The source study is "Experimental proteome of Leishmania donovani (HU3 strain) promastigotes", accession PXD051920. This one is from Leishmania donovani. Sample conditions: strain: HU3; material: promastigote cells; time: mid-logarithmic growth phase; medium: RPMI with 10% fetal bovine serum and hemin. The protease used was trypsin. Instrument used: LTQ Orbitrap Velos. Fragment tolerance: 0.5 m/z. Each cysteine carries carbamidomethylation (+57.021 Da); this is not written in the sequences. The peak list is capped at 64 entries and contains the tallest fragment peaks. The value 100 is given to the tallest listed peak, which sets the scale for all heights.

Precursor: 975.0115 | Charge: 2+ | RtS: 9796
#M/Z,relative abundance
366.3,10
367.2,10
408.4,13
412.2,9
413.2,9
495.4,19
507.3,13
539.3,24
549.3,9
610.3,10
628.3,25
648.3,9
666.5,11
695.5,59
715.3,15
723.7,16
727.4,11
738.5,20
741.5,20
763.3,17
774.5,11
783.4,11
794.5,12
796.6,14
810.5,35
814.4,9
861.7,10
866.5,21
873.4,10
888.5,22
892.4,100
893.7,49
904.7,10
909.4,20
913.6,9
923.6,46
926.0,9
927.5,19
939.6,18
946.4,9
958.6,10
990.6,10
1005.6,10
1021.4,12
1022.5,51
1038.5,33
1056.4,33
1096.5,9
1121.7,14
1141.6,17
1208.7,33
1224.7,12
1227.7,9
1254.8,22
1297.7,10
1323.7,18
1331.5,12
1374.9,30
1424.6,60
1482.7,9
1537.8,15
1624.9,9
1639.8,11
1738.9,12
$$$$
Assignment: IPGGSITDSVVLDGVMFNK
Confidence in the match: 99%
Also possible: none
PTMs: none
Formula: C86H141N21O28S
Theoretical neutral mass: 1947.9976 Da
Bond coverage: 13 of 18
Order not fixed by the main ion series: I1-P2, G14-V15, F17-K19
Annotated peaks:
1424.6  y13
695.5  y6
1022.5  y9
923.6  y8
810.5  y7
1208.7  y11
539.3  y4
1254.8  b13
741.5  b8
909.4  b10-H2O or y18-H2O²⁺
927.5  b10
1323.7  y12
1537.8  y14
1121.7  y10
408.4  y3
507.3  b6-H2O
1738.9  y17
1005.6  y9-NH3
1624.9  y15
412.2  b5